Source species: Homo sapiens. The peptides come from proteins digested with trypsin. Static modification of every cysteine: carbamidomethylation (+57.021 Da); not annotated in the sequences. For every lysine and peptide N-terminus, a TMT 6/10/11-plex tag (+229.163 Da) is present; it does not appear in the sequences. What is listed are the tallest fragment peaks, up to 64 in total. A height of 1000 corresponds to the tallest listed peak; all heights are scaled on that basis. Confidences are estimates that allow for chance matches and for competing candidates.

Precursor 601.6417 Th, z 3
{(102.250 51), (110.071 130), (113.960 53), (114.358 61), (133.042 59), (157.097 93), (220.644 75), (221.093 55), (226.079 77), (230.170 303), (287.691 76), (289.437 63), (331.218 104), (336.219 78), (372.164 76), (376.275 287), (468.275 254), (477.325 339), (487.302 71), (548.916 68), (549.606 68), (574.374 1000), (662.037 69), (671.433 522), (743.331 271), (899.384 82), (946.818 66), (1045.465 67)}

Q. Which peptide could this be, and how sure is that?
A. THCDSSQSPPTK
Posterior probability: 99%

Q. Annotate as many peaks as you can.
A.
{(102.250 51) [none], (110.071 130) [H immonium], (113.960 53) [none], (114.358 61) [none], (133.042 59) [C(cam) immonium], (157.097 93) [none], (220.644 75) [none], (221.093 55) [none], (226.079 77) [none], (230.170 303) [intact tag], (287.691 76) [y3++], (289.437 63) [none], (331.218 104) [b1+], (336.219 78) [y4++], (372.164 76) [b4++], (376.275 287) [y1+], (468.275 254) [b2+], (477.325 339) [y2+], (487.302 71) [none], (548.916 68) [none], (549.606 68) [none], (574.374 1000) [y3+], (662.037 69) [none], (671.433 522) [y4+], (743.331 271) [b4+], (899.384 82) [b6-H2O+], (946.818 66) [none], (1045.465 67) [b7+]}